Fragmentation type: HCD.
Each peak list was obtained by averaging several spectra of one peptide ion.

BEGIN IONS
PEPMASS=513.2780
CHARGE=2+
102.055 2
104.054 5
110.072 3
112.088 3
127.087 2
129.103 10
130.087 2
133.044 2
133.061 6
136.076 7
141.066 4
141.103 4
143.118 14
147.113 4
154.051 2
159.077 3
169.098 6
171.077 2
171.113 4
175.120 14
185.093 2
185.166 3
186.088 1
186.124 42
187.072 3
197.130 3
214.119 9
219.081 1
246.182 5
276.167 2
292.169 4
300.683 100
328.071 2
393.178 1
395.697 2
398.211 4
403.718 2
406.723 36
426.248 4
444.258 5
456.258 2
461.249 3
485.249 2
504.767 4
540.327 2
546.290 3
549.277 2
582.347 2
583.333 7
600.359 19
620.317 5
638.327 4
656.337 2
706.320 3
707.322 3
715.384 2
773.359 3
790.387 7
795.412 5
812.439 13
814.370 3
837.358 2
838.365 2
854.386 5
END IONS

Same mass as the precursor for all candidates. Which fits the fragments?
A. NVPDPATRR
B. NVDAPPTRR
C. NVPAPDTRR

A. Counting the matched b and y ions gives 8 for A, 5 for B and 6 for C.

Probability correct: 0.99
Fragment ions: 300.68: y5²⁺ | 186.12: a2 | 406.72: y7²⁺ | 600.36: y5 | 175.12: y1 | 812.44: y7 | 214.12: b2 | 583.33: y5-NH3 | 169.10: internal PA | 795.41: y7-NH3 | 504.77: precursor-NH3²⁺ | 141.10: internal PA-CO | 426.25: internal PATR | 398.21: y7-NH3²⁺ | 638.33: internal PDPATR | 292.17: y5-NH3²⁺ | 112.09: imm(R-NH3) | 197.13: internal VP | 715.38: y6 | 456.26: y8²⁺ | 582.35: y5-H2O